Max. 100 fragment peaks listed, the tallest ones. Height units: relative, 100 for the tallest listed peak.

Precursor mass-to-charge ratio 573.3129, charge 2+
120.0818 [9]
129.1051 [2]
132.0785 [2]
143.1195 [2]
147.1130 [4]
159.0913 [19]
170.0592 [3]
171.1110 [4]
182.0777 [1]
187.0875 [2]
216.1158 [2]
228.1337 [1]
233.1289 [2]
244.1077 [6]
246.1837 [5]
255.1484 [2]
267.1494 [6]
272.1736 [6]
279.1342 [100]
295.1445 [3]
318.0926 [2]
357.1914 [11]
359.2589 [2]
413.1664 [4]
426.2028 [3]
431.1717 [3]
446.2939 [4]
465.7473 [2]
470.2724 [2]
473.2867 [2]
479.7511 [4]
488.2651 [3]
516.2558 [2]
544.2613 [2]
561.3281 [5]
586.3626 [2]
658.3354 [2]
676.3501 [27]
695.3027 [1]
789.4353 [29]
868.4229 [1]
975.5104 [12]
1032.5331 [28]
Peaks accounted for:
a2: 143.1195
y1: 147.1130
imm W: 159.0913
b2: 171.1110
internal GW: 244.1077
y2: 246.1837
internal DDS: 318.0926
b3: 357.1914
y3: 359.2589
y4: 446.2939
b4: 470.2724
y8-NH3++: 479.7511
y8++: 488.2651
y5: 561.3281
y6-H2O: 658.3354
y6: 676.3501
y7: 789.4353
y8: 975.5104
y9: 1032.5331
What it could be:
- LGWIDDSIVK [very high, 99%]
Molecular formula: C53H84N12O16; Share of listed intensity explained: 52%; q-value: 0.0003; Precursor neutral mass: 1144.611 Da

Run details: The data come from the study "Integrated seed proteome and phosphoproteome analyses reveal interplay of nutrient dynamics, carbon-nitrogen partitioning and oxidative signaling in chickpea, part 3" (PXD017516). Organism(s): Cicer arietinum. Phenol extraction with methanolic ammonium acetate precipitation, TFE-based in-solution trypsin digestion, TiO2 phosphopeptide enrichment; LC-MS/MS on TripleTOF 6600. Proteins were cut into peptides with trypsin. Spectra from TripleTOF 6600.